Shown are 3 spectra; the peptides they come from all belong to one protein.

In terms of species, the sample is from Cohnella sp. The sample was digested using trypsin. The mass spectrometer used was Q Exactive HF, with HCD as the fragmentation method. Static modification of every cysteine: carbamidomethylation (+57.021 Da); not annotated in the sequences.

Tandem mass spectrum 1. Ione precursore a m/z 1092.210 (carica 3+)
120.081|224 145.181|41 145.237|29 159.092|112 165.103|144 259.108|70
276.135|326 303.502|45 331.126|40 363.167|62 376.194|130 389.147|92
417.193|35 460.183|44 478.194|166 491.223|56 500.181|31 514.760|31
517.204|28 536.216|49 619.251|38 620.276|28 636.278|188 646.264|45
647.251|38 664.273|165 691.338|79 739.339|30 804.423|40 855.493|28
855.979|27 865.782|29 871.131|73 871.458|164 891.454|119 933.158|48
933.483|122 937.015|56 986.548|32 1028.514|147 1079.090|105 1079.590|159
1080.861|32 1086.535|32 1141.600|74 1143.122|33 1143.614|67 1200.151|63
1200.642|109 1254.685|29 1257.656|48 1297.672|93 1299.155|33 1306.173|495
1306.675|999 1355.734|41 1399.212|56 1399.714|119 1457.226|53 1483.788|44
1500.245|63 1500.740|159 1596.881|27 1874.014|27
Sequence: FQSDWPDNQGQVYLLQTLLHSITVDNSR 0.99
Fragment ions: 120.08 Imm-F | 159.09 Imm-W | 259.11 b_2-NH3 | 276.14 b_2 | 331.13 internal QSD | 363.17 b_3 | 376.19 y_3 | 389.15 internal SDW | 460.18 b_4-H2O | 478.19 b_4 | 491.22 y_4 | 514.76 y_9++ | 517.20 internal QSDW | 636.28 a_5 | 646.26 b_5-H2O | 647.25 b_5-NH3 | 664.27 b_5 | 691.34 y_6 | 804.42 y_7 | 891.45 y_8 | 937.02 y_16++ | 986.55 y_17++ | 1028.51 y_9 | 1079.09 y_19++ | 1079.59 y_19++ isotope | 1086.54 p-NH3+++ | 1141.60 y_10 | 1143.12 y_20++ | 1143.61 y_20++ isotope | 1200.15 y_21++ | 1254.69 y_11 | 1257.66 y_22++ | 1297.67 y_23-NH3++ | 1306.17 y_23++ | 1306.68 y_23++ isotope | 1355.73 y_12 | 1399.21 y_24++ | 1399.71 y_24++ isotope | 1483.79 y_13 | 1500.25 y_26++ | 1500.74 y_26++ isotope | 1596.88 y_14

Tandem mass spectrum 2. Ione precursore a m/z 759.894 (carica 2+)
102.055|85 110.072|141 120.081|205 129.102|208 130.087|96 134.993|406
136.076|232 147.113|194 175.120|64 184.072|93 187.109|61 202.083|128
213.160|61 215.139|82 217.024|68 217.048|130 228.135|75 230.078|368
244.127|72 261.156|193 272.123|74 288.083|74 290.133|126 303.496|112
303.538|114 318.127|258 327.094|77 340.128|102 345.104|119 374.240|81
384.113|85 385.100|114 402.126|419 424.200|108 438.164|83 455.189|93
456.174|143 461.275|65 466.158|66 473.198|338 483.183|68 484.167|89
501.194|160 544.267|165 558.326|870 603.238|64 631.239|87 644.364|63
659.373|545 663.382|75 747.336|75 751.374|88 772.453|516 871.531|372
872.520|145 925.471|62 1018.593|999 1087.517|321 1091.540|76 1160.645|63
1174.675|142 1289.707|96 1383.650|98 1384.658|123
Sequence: NDDGVFVLTPSLNK 0.99
Fragment ions: 120.08 Imm-F | 129.10 y_1-H2O | 130.09 y_1-NH3 | 147.11 y_1 | 202.08 a_2 | 213.16 internal VL | 215.14 internal LT | 228.14 internal LN | 230.08 b_2 | 244.13 y_2-NH3 | 261.16 y_2 | 272.12 internal DGV | 288.08 internal DDG | 327.09 b_3-H2O | 345.10 b_3 | 374.24 y_3 | 384.11 b_4-H2O | 385.10 b_4-NH3 | 402.13 b_4 | 461.28 y_4 | 473.20 a_5 | 483.18 b_5-H2O | 484.17 b_5-NH3 | 501.19 b_5 | 558.33 y_5 | 631.24 b_6-NH3 | 659.37 y_6 | 747.34 b_7 | 751.37 p-NH3++ | 772.45 y_7 | 871.53 y_8 | 1018.59 y_9 | 1174.68 y_11 | 1289.71 y_12

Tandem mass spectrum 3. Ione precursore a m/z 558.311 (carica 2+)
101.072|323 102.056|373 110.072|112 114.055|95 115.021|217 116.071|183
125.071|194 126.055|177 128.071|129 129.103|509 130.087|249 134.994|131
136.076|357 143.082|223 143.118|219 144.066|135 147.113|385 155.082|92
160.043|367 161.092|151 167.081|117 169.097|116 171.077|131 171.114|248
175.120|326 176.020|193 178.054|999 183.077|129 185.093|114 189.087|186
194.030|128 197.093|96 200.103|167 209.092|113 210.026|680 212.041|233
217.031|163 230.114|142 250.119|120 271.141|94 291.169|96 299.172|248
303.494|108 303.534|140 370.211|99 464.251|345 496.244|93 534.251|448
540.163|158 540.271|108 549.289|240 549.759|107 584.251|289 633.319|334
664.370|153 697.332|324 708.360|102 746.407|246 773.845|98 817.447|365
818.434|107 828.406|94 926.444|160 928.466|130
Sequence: VAQALVDQSGK 0.99
Fragment ions: 101.07 Imm-Q | 129.10 y_1-H2O | 130.09 y_1-NH3 | 143.12 a_2 | 147.11 y_1 | 171.11 b_2 | 271.14 internal AQA | 291.17 y_3 | 299.17 b_3 | 370.21 b_4 | 464.25 y_9-H2O++ | 534.25 y_5 | 633.32 y_6 | 746.41 y_7 | 817.45 y_8 | 928.47 y_9-NH3

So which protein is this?
Outer membrane lipoprotein carrier protein LolA (KB449_20675, A0ABT6TL09, Cohnella hashimotonis).

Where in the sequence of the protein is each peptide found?
NDDGVFVLTPSLNK (92-105), FQSDWPDNQGQVYLLQTLLHSITVDNSR (109-136), VAQALVDQSGK (372-382).

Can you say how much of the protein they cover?
They account for 53 of the protein's 382 residues (14%).